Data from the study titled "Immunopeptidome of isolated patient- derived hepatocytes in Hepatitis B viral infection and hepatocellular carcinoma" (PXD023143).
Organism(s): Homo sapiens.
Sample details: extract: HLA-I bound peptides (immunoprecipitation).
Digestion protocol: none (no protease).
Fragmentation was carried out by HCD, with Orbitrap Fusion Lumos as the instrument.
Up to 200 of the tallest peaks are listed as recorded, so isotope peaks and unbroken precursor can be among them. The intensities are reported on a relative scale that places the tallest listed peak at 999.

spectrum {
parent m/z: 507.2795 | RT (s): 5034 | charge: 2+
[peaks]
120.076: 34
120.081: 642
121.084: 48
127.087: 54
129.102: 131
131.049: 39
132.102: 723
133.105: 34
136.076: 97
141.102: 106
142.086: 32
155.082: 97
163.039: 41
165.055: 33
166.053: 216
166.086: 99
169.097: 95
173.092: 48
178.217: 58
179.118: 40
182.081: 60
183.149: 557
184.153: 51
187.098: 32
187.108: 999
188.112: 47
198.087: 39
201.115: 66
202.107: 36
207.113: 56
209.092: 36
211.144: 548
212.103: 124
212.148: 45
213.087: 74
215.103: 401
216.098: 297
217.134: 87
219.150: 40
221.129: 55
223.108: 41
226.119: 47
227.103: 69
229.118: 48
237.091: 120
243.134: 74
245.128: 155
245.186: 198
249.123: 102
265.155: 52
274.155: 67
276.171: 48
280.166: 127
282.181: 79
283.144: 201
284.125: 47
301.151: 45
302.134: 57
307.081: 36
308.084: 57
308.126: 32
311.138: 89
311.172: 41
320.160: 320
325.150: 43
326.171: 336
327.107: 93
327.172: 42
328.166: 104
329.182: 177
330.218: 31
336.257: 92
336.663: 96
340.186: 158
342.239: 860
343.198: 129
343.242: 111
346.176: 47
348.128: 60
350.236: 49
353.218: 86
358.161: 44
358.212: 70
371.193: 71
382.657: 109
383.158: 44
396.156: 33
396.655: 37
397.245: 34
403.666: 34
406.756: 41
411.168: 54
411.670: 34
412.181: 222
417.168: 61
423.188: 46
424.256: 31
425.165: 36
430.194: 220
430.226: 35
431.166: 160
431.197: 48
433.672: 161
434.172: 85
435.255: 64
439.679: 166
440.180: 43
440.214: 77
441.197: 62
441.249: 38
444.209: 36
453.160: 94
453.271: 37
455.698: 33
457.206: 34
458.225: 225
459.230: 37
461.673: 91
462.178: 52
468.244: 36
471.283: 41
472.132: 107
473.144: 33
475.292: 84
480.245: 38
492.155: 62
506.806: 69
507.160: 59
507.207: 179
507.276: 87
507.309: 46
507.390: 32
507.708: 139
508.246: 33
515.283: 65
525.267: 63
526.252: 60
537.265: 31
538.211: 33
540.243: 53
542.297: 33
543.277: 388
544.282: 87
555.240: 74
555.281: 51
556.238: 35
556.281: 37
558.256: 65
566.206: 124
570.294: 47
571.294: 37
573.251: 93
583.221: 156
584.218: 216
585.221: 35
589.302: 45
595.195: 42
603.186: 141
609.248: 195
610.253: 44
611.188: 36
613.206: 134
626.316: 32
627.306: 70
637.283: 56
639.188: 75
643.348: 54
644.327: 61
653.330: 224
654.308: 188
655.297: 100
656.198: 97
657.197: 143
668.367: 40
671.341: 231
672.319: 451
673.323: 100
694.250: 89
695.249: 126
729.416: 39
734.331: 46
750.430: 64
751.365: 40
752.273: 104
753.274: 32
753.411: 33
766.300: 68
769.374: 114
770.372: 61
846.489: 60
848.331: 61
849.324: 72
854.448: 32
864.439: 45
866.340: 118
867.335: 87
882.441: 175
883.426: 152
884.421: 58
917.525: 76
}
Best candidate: DVSQLEPLL - firm, 98%
Modifications: none
Calculated mass: 1012.5441 Da
Cleavages seen: 7 of 8
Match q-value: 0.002
Protein's organism: Homo sapiens
Order not shown by the fragments: D1-V2
Labelled peaks:
- y1, 132.10
- y1 13C, 133.11
- a2, 187.11
- a2 13C, 188.11
- b2, 215.10
- y2, 245.19
- b3-H2O, 284.13
- b3, 302.13
- int SQL-H2O, 311.17
- int SQL, 329.18
- int LEP, 340.19
- y3, 342.24
- y3 13C, 343.24
- int QLE, 371.19
- b4-H2O, 412.18
- b4, 430.19
- b4 13C, 431.20
- y4-H2O, 453.27
- int SQLE, 458.23
- int SQLE 13C, 459.23
- int QLEP, 468.24
- y4, 471.28
- prec(2+), 507.28
- a5, 515.28
- b5-H2O, 525.27
- b5-NH3, 526.25
- b5, 543.28
- b5 13C, 544.28
- a6, 644.33
- b6-H2O, 654.31
- b6-NH3, 655.30
- b6, 672.32
- b6 13C, 673.32
- b7-H2O, 751.37
- b7, 769.37
- b7 13C, 770.37
- b8-H2O, 864.44